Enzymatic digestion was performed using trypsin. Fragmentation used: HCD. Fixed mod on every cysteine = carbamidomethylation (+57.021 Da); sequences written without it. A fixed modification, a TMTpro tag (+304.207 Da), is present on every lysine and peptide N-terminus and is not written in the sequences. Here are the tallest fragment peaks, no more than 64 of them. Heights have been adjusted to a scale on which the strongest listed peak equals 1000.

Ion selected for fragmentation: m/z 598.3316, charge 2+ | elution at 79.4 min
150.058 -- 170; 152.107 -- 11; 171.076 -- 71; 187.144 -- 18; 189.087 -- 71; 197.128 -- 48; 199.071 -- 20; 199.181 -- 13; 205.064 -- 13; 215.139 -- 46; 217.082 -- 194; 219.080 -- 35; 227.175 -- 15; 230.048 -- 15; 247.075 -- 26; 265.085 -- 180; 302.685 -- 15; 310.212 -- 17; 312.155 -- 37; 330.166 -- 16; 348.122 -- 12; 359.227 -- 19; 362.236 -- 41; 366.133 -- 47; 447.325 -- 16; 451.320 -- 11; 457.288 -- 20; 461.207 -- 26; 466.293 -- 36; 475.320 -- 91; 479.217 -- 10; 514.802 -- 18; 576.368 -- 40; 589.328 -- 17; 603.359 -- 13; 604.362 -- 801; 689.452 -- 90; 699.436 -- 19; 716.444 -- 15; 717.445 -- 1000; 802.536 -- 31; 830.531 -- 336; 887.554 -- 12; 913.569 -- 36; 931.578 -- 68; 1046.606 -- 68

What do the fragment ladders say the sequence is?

Precursor record: m/z 598.3316 | charge 2+ | neutral mass 1194.649 Da.

The y series goes from the C-terminus, and its starting value is water plus a proton (19.018):
y1 150.058: +131.040 = M
y2 265.085: +115.027 = D
y3 366.133: +101.048 = T
y4 479.217: +113.084 = L/I
Subtract the last y ion from the whole peptide (MH+): 716.44 = a stretch of undetermined residues

From a start of one proton (1.007), the b ions read from the N-terminal end:
b1 362.236: +361.229 = G with the terminal +304.21
b2 475.320: +113.084 = L/I
b3 604.362: +129.042 = E
b4 717.445: +113.083 = L/I
b5 830.531: +113.086 = L/I
b6 931.578: +101.047 = T
b7 1046.606: +115.028 = D
How far from the last b ion to MH+ minus water? 131.04 = M

Peptide matched to the spectrum: GLEILTDM, computed mass 1194.649 Da. Telling L from I takes more than these masses.

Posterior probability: 0.99
Assignments: 717.445 is b4+, 604.362 is b3+, 830.531 is b5+, 217.082 is int(TD), 265.085 is y2+, 150.058 is y1+, 475.320 is b2+, 689.452 is a4+, 189.087 is int(TD-CO), 1046.606 is b7+, 931.578 is b6+, 197.128 is int(LT-H2O), 366.133 is y3+, 215.139 is int(LT), 362.236 is b1+, 576.368 is a3+, 312.155 is int(LTD-H2O), 913.569 is b6-H2O+, 802.536 is a5+, 461.207 is y4-H2O+, 247.075 is y2-H2O+, 199.071 is int(TD-H2O), 699.436 is b4-H2O+, 187.144 is int(LT-CO), 589.328 is precursor-H2O++, 330.166 is int(LTD), 447.325 is a2+, 227.175 is int(IL), 199.181 is int(IL-CO), 348.122 is y3-H2O+, 479.217 is y4+